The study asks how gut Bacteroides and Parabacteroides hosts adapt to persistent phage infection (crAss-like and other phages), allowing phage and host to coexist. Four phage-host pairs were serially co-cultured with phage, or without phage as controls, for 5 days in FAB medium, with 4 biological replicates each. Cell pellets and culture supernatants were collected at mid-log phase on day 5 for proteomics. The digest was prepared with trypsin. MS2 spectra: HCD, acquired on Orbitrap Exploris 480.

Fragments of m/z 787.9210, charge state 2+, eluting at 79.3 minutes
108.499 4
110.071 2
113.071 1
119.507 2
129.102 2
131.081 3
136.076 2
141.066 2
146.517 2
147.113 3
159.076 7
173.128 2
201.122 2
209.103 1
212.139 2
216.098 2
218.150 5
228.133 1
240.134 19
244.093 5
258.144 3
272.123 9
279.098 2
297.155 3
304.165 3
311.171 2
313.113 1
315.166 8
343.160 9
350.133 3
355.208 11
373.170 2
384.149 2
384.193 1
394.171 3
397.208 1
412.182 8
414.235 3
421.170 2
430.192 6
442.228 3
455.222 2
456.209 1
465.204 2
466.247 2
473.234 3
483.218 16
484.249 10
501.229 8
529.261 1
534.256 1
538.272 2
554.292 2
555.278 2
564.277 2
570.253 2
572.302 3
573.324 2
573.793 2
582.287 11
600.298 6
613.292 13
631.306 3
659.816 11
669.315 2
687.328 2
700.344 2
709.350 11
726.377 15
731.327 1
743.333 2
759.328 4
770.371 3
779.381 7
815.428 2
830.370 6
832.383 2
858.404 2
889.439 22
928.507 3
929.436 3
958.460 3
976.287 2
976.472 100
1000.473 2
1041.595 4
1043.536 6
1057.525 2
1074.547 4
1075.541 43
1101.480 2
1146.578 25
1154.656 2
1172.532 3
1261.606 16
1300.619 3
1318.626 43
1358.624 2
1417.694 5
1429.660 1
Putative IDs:
#1 YDAAIILNQPSLEK (prob. 0.90)
Mods: none
Calculated monoisotopic mass: 1573.8352 Da
Bond coverage: 8 of 13
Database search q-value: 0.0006
Precursor neutral mass: 1573.827 Da
Stretches of unproven order: Y1-D2, N8-Q9, P10-E13
Peak labels: 1041.595 = y9 | 928.507 = y8 | 147.113 = y1 | 258.144 = y2-18 | 350.133 = b3 | 129.102 = y1-18 | 573.324 = y5 | 421.170 = b4 | 136.076 = immonium Y | 815.428 = y7 | 279.098 = b2 | 534.256 = b5